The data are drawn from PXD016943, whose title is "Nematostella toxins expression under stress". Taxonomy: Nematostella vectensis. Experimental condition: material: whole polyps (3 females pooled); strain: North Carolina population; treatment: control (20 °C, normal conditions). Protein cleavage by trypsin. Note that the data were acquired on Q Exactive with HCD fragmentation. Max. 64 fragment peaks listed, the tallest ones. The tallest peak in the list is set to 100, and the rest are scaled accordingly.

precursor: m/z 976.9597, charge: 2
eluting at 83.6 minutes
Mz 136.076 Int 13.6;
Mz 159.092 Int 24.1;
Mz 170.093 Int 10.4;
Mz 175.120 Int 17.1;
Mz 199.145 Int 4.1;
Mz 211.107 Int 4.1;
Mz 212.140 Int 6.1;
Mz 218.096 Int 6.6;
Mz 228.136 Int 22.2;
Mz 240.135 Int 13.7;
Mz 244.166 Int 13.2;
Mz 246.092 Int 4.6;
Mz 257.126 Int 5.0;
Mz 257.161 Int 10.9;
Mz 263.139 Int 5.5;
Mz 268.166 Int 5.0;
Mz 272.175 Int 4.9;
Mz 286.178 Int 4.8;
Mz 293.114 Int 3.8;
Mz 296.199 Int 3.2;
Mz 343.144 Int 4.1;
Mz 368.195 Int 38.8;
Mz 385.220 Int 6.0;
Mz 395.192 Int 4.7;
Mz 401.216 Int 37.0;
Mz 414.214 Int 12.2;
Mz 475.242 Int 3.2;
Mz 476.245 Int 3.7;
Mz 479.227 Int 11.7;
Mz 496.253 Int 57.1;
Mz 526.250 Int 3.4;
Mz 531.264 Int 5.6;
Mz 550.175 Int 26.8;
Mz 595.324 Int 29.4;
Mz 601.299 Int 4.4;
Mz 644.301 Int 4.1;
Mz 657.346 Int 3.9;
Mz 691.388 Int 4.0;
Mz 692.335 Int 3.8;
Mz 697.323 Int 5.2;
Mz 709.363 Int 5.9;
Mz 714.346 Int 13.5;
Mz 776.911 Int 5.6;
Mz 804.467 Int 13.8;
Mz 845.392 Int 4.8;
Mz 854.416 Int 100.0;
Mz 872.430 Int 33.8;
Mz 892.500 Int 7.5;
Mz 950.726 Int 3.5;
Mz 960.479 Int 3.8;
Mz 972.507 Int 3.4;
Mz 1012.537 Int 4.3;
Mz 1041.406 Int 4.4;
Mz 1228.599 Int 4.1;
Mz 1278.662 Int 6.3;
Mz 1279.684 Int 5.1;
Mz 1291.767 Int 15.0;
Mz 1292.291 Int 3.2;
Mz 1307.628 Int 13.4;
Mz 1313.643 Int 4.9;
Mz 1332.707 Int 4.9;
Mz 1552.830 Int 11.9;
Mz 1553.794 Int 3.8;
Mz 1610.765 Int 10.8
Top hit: NMPPAEGEDGVLVAGDPER
Certainty: probable
PTMs: none
Error: +5.3 ppm
Explained intensity: 30%
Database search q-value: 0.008
Protein: Malate dehydrogenase (NEMVEDRAFT_v1g202059, A7RTU3)
Protein positions: 330-348
Protein's organism: Nematostella vectensis
Neutral mass: 1951.905 Da
Order not shown by the fragments: N1-M2, P4-E6, G7-D9, G10-V13, A14-D16, P17-E18
Interpreted peaks:
* 175.12 = y1 +R
* 401.22 = y3 +PE
* 644.30 = y6 +AGD
* 1012.54 = y10
* 1313.64 = y13 +GED
* 1610.77 = y16 +PAE
* 854.42 = y17 2+ +P
* 246.09 = b2 +NM
* 343.14 = b3 +P
* 218.10 = a2
* 228.14 = internal VAG
* 395.19 = internal PPAE